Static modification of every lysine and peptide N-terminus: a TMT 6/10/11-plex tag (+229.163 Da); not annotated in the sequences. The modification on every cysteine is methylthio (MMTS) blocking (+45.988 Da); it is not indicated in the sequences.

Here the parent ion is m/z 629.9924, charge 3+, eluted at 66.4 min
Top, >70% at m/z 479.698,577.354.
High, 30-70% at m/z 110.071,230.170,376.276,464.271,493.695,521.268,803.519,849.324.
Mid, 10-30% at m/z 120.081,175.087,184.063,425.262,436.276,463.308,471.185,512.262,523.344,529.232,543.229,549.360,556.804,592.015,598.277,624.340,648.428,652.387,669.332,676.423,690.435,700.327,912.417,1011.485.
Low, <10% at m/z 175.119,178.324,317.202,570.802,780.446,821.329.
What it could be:
#1 IY(ph)NCHVLLNSK | 99%
Modifications: phosphorylation on Y2
Calculated mass: 1886.9554 Da
Source protein: Deaminated glutathione amidase (Nit1, Q8VDK1)
Protein positions: 138-148
Taxon: Mus musculus
Observed mass: 1886.955 Da
Residues the ladder does not order: I1-N3
Fragment annotation: [(376.28, "y_1"), (463.31, "y_2"), (577.35, "y_3"), (690.44, "y_4"), (803.52, "y_5"), (700.33, "b_3"), (849.32, "b_4"), (493.70, "b_5(2+)"), (543.23, "b_6(2+)"), (821.33, "a_4"), (110.07, "imm. H"), (230.17, "whole tag")]

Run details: The sample derives from Mus musculus. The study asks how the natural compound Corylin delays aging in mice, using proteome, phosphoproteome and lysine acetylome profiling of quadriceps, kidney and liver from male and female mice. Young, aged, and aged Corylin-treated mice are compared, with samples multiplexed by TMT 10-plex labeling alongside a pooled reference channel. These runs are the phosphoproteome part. Sample details: strain: C57BL/6J; material: quadriceps muscle; extract: TiO2 phosphopeptide enrichment (acetyl-lysine flow-through); sex: male; mixed groups: young, aged, aged + Corylin, pooled reference. The proteins had been digested by trypsin. Data acquired on Orbitrap Fusion Lumos.